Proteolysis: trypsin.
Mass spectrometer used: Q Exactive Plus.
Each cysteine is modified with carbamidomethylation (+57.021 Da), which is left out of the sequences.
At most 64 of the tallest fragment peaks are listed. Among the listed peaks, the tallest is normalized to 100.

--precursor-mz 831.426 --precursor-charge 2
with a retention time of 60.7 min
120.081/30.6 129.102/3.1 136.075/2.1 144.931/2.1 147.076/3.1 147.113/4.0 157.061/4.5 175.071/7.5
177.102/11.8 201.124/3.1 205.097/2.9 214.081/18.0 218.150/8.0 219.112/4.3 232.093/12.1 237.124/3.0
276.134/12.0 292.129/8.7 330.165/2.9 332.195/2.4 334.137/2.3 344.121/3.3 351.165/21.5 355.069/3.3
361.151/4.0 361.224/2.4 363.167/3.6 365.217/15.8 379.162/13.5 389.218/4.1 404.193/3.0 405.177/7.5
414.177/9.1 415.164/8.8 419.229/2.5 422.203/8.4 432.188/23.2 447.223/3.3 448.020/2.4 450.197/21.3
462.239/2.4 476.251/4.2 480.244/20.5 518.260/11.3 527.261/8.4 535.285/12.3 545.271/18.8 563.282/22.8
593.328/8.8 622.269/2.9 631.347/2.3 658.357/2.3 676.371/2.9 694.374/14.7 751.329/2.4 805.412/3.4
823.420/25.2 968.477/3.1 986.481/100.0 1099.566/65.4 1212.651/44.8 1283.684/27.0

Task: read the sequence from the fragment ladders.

Precursor record: m/z 831.426 | charge 2+ | neutral mass 1660.837 Da.

y ions, from the C-terminus, starting at water plus a proton (19.018):
y1 147.113: +128.095 = K
y2 218.150: +71.037 = A
y3 365.217: +147.067 = F
y4 480.244: +115.027 = D
y5 593.328: +113.084 = L/I
y6 694.374: +101.046 = T
y7 823.420: +129.046 = E
y8 986.481: +163.061 = Y
y9 1099.566: +113.085 = L/I
y10 1212.651: +113.085 = L/I
y11 1283.684: +71.033 = A
From the final y ion to the full peptide (MH+): 378.16 = unidentified residues

The b-ion series, read from the N-terminus, with a start of 1.007 (one proton):
b2 175.071: +174.064 = a gap consistent with S + S
b3 232.093: +57.022 = G
b4 379.162: +147.069 = F
b5 450.197: +71.035 = A
b6 563.282: +113.085 = L/I
b7 676.371: +113.089 = L/I
b9 968.477: +292.106 = a gap that may be E + Y (this step gives no order)

These singly charged ions give only part of the sequence: {174.064}GFALLYETLDFAK. I and L are not distinguished.

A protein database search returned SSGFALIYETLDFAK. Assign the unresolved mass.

SS accounts for the 174.064 gap (calc. 174.064).
Whole peptide: calculated 1660.835 Da, measured 1660.837.

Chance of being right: 99%
Fragment matches: 147.113 is y1 | 218.150 is y2 | 365.217 is y3 | 480.244 is y4 | 593.328 is y5 | 694.374 is y6 | 823.420 is y7 | 986.481 is y8 | 1099.566 is y9 | 1212.651 is y10 | 1283.684 is y11 | 175.071 is b2 | 232.093 is b3 | 379.162 is b4 | 450.197 is b5 | 563.282 is b6 | 676.371 is b7 | 968.477 is b9 | 129.102 is y1-H2O | 201.124 is y2-NH3 | 462.239 is y4-H2O | 805.412 is y7-H2O | 157.061 is b2-H2O | 214.081 is b3-H2O | 361.151 is b4-H2O | 432.188 is b5-H2O | 545.271 is b6-H2O | 658.357 is b7-H2O | 147.076 is a2 | 351.165 is a4 | 422.203 is a5 | 535.285 is a6 | 177.102 is internal GF-CO | 205.097 is internal GF | 219.112 is internal FA | 276.134 is internal GFA | 292.129 is internal SGF | 330.165 is internal TLD | 332.195 is internal FAL | 334.137 is internal DFA | 363.167 is internal SGFA | 389.218 is internal GFAL | 447.223 is internal LDFA | 120.081 is imm(F) | 136.075 is imm(Y)